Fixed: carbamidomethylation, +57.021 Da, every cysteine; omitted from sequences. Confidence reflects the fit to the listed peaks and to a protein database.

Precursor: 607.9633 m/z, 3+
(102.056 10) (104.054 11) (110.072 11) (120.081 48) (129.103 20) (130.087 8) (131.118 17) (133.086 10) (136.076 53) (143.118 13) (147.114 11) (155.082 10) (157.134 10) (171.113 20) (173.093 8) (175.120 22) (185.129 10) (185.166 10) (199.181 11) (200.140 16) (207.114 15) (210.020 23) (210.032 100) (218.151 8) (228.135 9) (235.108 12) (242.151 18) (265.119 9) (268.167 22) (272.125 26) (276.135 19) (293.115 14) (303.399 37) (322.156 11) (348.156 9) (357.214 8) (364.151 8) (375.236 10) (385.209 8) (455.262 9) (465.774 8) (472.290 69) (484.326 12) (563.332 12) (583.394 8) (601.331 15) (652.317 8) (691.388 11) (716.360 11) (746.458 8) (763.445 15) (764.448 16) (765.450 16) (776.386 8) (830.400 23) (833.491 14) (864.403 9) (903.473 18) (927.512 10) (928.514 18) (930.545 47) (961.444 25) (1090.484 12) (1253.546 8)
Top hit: GDVILAYEMNDEPLSR
Estimated probability: 99%
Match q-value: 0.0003 | Protein: Sulfite oxidase, mitochondrial (shop, Q9VWP4) | Position in protein: 366-381 | Taxon: Drosophila melanogaster
Annotation: imm(E) 102.06 | imm(M) 104.05 | imm(Y) 136.08 | y1 175.12 | y4-NH3(2+) 228.14 | b3 272.13 | a4 357.21 | internal-AYE 364.15 | y3 375.24 | b4 385.21 | y4-NH3 455.26 | y4 472.29 | y5 601.33 | y6 716.36 | y7 830.40 | y8 961.44 | y9 1090.48 | y10 1253.55

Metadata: Sample organism: Drosophila melanogaster. Proteins were subjected to digestion with trypsin. How were the ions fragmented? By HCD.